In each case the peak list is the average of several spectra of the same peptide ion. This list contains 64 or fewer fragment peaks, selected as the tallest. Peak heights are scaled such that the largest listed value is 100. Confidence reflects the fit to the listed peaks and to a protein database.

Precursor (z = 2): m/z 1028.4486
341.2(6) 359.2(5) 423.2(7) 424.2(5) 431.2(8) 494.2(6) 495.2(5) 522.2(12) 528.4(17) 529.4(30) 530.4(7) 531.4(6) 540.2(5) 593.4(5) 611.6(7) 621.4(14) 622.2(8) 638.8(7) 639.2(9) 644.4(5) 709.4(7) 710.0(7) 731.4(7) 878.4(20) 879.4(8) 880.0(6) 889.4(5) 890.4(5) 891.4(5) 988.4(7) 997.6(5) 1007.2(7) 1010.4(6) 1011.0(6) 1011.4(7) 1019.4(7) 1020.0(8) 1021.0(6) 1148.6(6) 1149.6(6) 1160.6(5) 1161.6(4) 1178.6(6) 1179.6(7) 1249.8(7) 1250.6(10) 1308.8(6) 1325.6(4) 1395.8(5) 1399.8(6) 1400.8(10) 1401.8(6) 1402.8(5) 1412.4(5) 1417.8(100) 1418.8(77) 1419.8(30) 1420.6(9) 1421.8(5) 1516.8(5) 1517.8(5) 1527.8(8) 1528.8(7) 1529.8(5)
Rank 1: ESC[+57.0215]YVPATNGVFSDPC[+57.0215]PR
Match confidence: 90%
Runners-up: nothing close
Modifications: carbamidomethylation on C3 and carbamidomethylation on C16 | Formula: C87H130N24O30S2 | Matched intensity: 59% | Residues the ladder does not order: E1-Y4, P6-A7, N9-V11, P15-R18
Annotated peaks:
* 359.2 = b3-H2O
* 522.2 = b4-H2O
* 529.4 = y4
* 530.4 = y4 13C
* 540.2 = b4
* 621.4 = b5-H2O
* 639.2 = b5
* 644.4 = y5
* 731.4 = y6
* 878.4 = y7
* 879.4 = y7 13C
* 890.4 = b8-H2O
* 1148.6 = y10
* 1160.6 = b11-H2O
* 1178.6 = b11
* 1249.8 = y11
* 1325.6 = b12
* 1395.8 = b13-NH3
* 1399.8 = y13-H2O
* 1400.8 = y13-NH3
* 1401.8 = y13-NH3 13C
* 1417.8 = y13
* 1418.8 = y13 13C
* 1516.8 = y14
* 1517.8 = y14 13C
* 1527.8 = b14
* 1528.8 = b14 13C

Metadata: The sample under study is from Danio rerio. Fragmentation method: CID. Fragment m/z values are accurate only to about 0.5.